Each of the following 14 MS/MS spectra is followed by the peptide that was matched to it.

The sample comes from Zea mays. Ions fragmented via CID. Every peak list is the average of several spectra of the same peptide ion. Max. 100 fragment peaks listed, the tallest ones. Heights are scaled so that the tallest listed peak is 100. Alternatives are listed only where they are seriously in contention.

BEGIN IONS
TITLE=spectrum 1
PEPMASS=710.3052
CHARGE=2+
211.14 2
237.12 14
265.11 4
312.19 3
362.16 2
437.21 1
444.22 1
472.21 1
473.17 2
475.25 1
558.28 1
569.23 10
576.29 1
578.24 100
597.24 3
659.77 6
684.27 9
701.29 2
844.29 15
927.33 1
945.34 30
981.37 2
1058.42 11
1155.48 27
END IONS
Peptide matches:
1) TYPLTC[Carbamidomethyl]SC[Carbamidomethyl]FDR: near certain, 99%
Peak annotations:
211.14,internal PL
237.12,a2
265.11,b2
312.19,internal PLT
362.16,b3
437.21,y3
472.21,internal PLTC[Carbamidomethyl]
473.17,y7 2+
475.25,b4
558.28,b5-H2O
569.23,y9-H2O 2+
576.29,b5
578.24,y9 2+
597.24,y4
659.77,y10 2+
684.27,y5
701.29,parent-H2O 2+
844.29,y6
927.33,y7-H2O
945.34,y7
1058.42,y8
1155.48,y9

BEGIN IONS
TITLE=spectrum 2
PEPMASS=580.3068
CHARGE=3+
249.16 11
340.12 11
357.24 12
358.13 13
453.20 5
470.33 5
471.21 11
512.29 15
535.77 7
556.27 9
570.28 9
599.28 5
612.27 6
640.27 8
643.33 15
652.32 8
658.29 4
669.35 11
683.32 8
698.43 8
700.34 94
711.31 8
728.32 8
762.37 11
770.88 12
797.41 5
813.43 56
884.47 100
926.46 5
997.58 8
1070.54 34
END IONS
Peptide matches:
1) VVENNLWAIGMSHIR: near certain, 99%
Peak annotations:
340.12,internal ENN-H2O
358.13,internal ENN
471.21,internal ENNL
512.29,y4
535.77,y9 2+
556.27,b5
643.33,y5
652.32,b6-NH3
669.35,b6
683.32,y6-NH3
700.34,y6
762.37,y13-NH3 2+
770.88,y13 2+
813.43,y7
884.47,y8
926.46,b8
1070.54,y9

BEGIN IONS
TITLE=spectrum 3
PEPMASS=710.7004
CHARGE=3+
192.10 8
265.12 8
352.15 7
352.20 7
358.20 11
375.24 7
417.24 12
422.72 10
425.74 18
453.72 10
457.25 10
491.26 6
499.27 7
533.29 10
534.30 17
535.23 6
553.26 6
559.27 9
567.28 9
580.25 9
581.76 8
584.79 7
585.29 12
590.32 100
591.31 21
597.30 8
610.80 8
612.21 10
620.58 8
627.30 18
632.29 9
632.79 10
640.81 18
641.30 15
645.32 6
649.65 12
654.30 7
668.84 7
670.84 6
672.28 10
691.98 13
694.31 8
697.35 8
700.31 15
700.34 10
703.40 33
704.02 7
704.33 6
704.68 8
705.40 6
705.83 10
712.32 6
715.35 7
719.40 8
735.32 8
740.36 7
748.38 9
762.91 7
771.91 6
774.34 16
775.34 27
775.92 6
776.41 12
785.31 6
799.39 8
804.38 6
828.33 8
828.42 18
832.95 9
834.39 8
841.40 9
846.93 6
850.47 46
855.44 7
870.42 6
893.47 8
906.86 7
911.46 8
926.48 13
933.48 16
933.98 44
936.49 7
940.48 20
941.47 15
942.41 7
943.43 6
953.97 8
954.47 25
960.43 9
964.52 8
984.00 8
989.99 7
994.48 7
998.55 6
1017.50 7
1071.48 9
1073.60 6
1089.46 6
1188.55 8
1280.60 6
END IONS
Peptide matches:
1) YTSDINKPDVFFLGGTISR: near certain, 99%
Peak annotations:
265.12,b2
352.15,b3
352.20,y7 2+
358.20,y3-NH3
375.24,y3
425.74,y8 2+
499.27,y9 2+
533.29,y5
567.28,b10 2+
580.25,b5
590.32,y6
591.31,y6 isotope
597.30,y11-H2O 2+
632.29,b11-NH3 2+
632.79,b11-NH3 2+ isotope
640.81,b11 2+
694.31,b6
703.40,y7
704.68,parent-H2O 3+
705.83,b12-NH3 2+
775.92,y14 2+
799.39,b14 2+
804.38,b7-H2O
850.47,y8
926.48,b17-NH3 2+
933.48,y17 2+
984.00,y18 2+
1280.60,b11

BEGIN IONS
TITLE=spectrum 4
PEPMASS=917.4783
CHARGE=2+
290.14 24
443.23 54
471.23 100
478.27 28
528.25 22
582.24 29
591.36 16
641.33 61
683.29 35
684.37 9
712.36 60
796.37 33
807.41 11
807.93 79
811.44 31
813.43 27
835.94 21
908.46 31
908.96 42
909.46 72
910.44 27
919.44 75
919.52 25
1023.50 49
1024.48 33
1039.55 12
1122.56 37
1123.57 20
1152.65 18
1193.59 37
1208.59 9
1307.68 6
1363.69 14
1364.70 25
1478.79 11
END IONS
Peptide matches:
1) YGHLGLAVNLITYEDR: near certain, 99%
Peak annotations:
290.14,y2
443.23,a4
471.23,b4
528.25,b5
582.24,y4
641.33,b6
683.29,y5
684.37,a7
712.36,b7
796.37,y6
807.41,y14 2+
811.44,b8
835.94,y15 2+
908.46,parent-H2O 2+
908.96,parent-NH3 2+
909.46,y7
1023.50,y8
1122.56,y9
1123.57,y9 isotope
1193.59,y10
1363.69,y12

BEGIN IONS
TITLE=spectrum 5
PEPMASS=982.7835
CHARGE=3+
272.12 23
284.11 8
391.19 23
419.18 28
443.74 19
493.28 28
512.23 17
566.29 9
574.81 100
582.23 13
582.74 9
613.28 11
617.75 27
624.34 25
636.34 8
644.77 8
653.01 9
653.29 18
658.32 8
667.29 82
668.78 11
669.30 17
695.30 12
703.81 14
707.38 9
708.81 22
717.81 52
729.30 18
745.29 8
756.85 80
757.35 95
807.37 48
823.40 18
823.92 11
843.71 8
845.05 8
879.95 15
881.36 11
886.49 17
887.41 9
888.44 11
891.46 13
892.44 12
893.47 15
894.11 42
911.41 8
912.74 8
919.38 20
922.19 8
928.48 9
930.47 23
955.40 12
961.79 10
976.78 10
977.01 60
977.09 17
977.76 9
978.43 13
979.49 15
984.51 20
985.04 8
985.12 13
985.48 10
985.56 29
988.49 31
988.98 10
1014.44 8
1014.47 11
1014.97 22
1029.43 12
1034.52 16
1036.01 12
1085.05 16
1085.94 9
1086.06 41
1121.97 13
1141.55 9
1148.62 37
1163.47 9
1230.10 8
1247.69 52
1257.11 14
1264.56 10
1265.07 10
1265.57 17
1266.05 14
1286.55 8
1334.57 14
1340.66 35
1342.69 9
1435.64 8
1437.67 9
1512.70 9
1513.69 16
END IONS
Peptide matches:
1) VN[Deamidated]GFPC[Carbamidomethyl]KDPM[Oxidation]AVTPDDFFNAAM[Oxidation]IIDK: very likely, 90%
Peak annotations:
272.12,b3
391.19,a4
419.18,b4
582.23,b10 2+
617.75,b11 2+
667.29,b12 2+
708.81,b13-H2O 2+
717.81,b13 2+
745.29,internal PC[Carbamidomethyl]KDPM[Oxidation]
756.85,y13 2+
757.35,b14-H2O 2+
807.37,y14 2+
881.36,b16 2+
891.46,y8
892.44,y16 2+
911.41,y24 3+
919.38,b8
976.78,parent-H2O 3+
977.09,parent-NH3 3+
1014.47,y18 2+
1014.97,y18 2+ isotope
1163.47,b10
1264.56,y22 2+
1265.07,y22 2+ isotope
1265.57,y22 2+ 2nd isotope
1286.55,b23 2+
1334.57,b24-NH3 2+
1512.70,y13
1513.69,b14-H2O

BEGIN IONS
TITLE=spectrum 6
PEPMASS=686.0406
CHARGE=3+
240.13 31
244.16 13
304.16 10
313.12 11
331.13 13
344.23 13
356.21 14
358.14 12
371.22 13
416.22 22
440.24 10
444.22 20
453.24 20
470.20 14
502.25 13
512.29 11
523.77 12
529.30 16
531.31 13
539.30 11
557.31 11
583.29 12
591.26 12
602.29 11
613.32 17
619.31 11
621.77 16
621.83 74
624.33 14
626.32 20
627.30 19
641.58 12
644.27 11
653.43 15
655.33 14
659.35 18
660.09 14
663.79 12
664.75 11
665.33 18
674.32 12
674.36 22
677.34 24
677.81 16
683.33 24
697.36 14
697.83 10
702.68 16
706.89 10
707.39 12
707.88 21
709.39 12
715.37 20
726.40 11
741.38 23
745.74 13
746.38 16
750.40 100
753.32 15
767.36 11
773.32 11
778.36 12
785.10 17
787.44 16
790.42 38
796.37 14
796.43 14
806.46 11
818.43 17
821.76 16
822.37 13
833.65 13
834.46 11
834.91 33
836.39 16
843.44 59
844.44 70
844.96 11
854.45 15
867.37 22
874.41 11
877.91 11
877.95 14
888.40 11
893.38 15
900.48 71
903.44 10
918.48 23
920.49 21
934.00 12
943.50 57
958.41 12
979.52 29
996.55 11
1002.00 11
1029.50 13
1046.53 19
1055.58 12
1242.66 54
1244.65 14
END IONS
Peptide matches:
1) VASLWSGIPVQQLTADDKK: near certain, 99%
Peak annotations:
240.13,b3-H2O
313.12,internal WSG-H2O
331.13,internal WSG
444.22,internal LWSG
453.24,internal PVQQ
523.77,y9 2+
613.32,y11-NH3 2+
621.83,y11 2+
626.32,b6-H2O
677.34,y6
706.89,y13 2+
707.39,y13 2+ isotope
750.40,y14 2+
790.42,y7
796.43,b8-H2O
843.44,y15 2+
900.48,y8-H2O
918.48,y8
943.50,y17 2+
1029.50,y9-NH3
1046.53,y9
1242.66,y11

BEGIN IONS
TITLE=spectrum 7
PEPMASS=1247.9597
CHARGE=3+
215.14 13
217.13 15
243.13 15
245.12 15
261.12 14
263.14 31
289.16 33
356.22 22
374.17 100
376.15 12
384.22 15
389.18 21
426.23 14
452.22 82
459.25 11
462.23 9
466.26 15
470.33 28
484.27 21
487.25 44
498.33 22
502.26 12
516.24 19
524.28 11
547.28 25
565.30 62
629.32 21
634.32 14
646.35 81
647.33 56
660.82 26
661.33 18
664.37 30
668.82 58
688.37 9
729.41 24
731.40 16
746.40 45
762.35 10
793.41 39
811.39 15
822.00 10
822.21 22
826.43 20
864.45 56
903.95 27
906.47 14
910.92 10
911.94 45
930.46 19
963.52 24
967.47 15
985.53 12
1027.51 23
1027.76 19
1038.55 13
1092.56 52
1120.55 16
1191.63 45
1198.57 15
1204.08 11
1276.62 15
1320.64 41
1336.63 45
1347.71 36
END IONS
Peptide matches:
1) VYVGNLPYDVDSEGLAQIFDQAGVVEVAEVIYNR: very likely, 90%
Peak annotations:
245.12,b2-H2O
261.12,internal PY
263.14,b2
289.16,y2
376.15,internal PYD
384.22,internal VGNL
452.22,y3
516.24,b5-NH3
565.30,y4
629.32,b6-NH3
646.35,b6
664.37,y5
793.41,y6
864.45,y7
906.47,b8
963.52,y8
1092.56,y9
1120.55,b10
1191.63,y10
1347.71,y12

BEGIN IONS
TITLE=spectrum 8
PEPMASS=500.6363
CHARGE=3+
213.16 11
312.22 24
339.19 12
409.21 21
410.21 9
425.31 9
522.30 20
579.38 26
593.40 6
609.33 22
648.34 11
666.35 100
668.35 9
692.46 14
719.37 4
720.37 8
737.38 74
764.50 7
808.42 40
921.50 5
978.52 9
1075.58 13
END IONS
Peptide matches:
1) VLVLPGLAAGSLSFR: near certain, 99%
Peak annotations:
213.16,b2
339.19,internal PGLA
409.21,y3
410.21,y3 isotope
425.31,b4
522.30,y4
579.38,b6
609.33,y5
648.34,y6-H2O
666.35,y6
692.46,b7
719.37,y7-H2O
737.38,y7
808.42,y8
921.50,y9
978.52,y10
1075.58,y11

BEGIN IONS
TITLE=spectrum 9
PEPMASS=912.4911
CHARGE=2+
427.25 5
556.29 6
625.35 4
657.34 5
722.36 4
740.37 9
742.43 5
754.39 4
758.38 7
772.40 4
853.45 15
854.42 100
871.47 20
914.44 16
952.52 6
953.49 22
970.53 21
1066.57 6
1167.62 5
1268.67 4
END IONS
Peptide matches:
1) VEVVETTLVPPSEATPR: very likely, 90%
Peak annotations:
427.25,b4
556.29,b5
657.34,b6
740.37,b7-H2O
758.38,b7
853.45,b8-H2O
854.42,y8
871.47,b8
952.52,b9-H2O
953.49,y9
970.53,b9
1066.57,y10
1167.62,y11
1268.67,y12

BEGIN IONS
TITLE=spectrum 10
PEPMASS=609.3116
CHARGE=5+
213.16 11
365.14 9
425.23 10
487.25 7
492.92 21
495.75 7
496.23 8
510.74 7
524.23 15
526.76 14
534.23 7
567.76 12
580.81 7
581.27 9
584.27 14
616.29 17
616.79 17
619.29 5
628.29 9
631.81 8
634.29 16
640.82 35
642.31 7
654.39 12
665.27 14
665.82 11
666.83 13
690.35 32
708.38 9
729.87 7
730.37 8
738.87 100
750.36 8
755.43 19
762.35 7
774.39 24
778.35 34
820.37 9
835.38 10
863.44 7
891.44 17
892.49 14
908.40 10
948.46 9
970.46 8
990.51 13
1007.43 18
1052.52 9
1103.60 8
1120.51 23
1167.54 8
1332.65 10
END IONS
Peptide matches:
1) VIIMNHPGQIGN[Deamidated]GYAPVLDC[Carbamidomethyl]HTSHIAVK: near certain, 99%
Peak annotations:
213.16,b2
425.23,internal PVLD
492.92,y13 3+
495.75,b9 2+
496.23,internal IMNH
526.76,y9 2+
580.81,b11 2+
584.27,y10 2+
631.81,y11-H2O 2+
640.82,y11 2+
654.39,y6
666.83,b13 2+
690.35,y12 2+
708.38,b6
729.87,y13-H2O 2+
730.37,y13-H2O 2+ isotope
738.87,y13 2+
755.43,y7
774.39,y14 2+
892.49,y8
970.46,y18 2+
990.51,b9
1052.52,y9
1103.60,b10
1167.54,y10
1332.65,b13

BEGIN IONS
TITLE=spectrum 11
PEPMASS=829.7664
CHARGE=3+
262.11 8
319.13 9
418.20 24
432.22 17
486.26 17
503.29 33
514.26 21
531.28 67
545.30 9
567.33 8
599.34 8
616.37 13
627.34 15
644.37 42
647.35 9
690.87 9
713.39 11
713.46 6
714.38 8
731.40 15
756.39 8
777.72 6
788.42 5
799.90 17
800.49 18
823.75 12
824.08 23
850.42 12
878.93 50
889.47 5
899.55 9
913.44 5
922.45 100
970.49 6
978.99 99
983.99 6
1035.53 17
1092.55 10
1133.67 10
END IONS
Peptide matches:
1) VGFNIISGTSMSC[Carbamidomethyl]PHVSGLAALLR: near certain, 99%
Peak annotations:
262.11,internal FN
319.13,internal GFN
418.20,b4
432.22,internal GFNI
503.29,a5
514.26,b5-NH3
531.28,b5
567.33,y11 2+
616.37,a6
627.34,b6-NH3
644.37,b6
647.35,y12 2+
690.87,y13 2+
713.39,b7-H2O
713.46,y7
714.38,b7-H2O isotope
731.40,b7
756.39,y14 2+
777.72,y22 3+
788.42,b8
799.90,y15 2+
800.49,y8
823.75,parent-H2O 3+
824.08,parent-NH3 3+
850.42,y16 2+
878.93,y17 2+
889.47,b9
899.55,y9
913.44,y18-H2O 2+
922.45,y18 2+
978.99,y19 2+
1035.53,y20 2+
1092.55,y21 2+
1133.67,y11

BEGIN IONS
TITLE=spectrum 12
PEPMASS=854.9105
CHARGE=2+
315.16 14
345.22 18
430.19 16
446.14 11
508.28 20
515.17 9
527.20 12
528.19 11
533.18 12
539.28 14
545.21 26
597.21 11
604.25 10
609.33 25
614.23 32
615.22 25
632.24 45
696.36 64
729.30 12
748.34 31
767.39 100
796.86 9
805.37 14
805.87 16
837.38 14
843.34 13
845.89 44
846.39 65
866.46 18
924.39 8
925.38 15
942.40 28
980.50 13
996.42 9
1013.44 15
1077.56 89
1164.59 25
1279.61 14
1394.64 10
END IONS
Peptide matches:
1) VNTDDSPNVASTYGIR: near certain, 99%
Peak annotations:
315.16,b3
345.22,y3
430.19,b4
446.14,internal NTDD
508.28,y4
527.20,b5-H2O
528.19,b5-NH3
539.28,y10 2+
545.21,b5
604.25,a6
609.33,y5
614.23,b6-H2O
615.22,b6-NH3
632.24,b6
696.36,y6
729.30,b7
748.34,y14 2+
767.39,y7
805.37,y15 2+
805.87,y15 2+ isotope
843.34,b8
845.89,parent-H2O 2+
846.39,parent-NH3 2+
866.46,y8
924.39,b9-H2O
925.38,b9-NH3
942.40,b9
980.50,y9
996.42,b10-NH3
1013.44,b10
1077.56,y10
1164.59,y11
1279.61,y12
1394.64,y13

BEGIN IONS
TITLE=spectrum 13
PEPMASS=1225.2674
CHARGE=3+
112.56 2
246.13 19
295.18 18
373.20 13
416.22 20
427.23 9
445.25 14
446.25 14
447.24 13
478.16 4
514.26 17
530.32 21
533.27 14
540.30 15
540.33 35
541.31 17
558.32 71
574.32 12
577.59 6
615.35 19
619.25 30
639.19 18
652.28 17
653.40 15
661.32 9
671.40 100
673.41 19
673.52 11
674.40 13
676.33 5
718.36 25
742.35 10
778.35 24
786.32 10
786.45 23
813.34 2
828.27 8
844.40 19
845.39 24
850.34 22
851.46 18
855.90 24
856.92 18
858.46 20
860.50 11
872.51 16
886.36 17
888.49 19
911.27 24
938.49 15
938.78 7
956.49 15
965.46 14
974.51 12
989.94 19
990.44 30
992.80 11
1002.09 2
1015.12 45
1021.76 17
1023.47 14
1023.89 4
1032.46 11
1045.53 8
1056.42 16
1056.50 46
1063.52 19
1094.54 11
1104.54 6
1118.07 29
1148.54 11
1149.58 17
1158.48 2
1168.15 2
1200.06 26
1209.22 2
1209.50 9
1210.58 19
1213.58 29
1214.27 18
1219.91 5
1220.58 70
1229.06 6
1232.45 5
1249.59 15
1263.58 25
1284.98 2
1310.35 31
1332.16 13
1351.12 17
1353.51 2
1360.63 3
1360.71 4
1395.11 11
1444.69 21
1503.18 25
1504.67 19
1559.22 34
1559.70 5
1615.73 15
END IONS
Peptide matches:
1) VLMTIIDTSSDTTALAVAC[Carbamidomethyl]YDLSQFLQYHPSGR: very likely, 90%
Peak annotations:
416.22,y4
427.23,b4-H2O
445.25,b4
540.33,b5-H2O
558.32,b5
653.40,b6-H2O
671.40,b6
786.45,b7
844.40,y7
855.90,y14 2+
956.49,b9-H2O
974.51,b9
1056.50,y18 2+
1104.54,y9
1148.54,y20 2+
1249.59,y22 2+
1360.63,b13-H2O
1444.69,y26 2+

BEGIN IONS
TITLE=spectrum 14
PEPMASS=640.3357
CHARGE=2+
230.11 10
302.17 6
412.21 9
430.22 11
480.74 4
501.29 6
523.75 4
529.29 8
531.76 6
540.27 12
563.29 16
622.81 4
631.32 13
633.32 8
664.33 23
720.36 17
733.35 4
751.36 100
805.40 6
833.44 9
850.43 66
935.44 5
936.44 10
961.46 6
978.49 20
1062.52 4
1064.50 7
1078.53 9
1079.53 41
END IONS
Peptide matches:
1) TVTQVSTFGSPR: near certain, 99%
Peak annotations:
230.11,internal TQ
302.17,b3
412.21,b4-H2O
430.22,b4
480.74,y9-H2O 2+
501.29,a5
529.29,b5
531.76,y10-NH3 2+
540.27,y10 2+
563.29,y5
631.32,parent-H2O 2+
664.33,y6
733.35,y7-H2O
751.36,y7
850.43,y8
961.46,y9-NH3
978.49,y9
1079.53,y10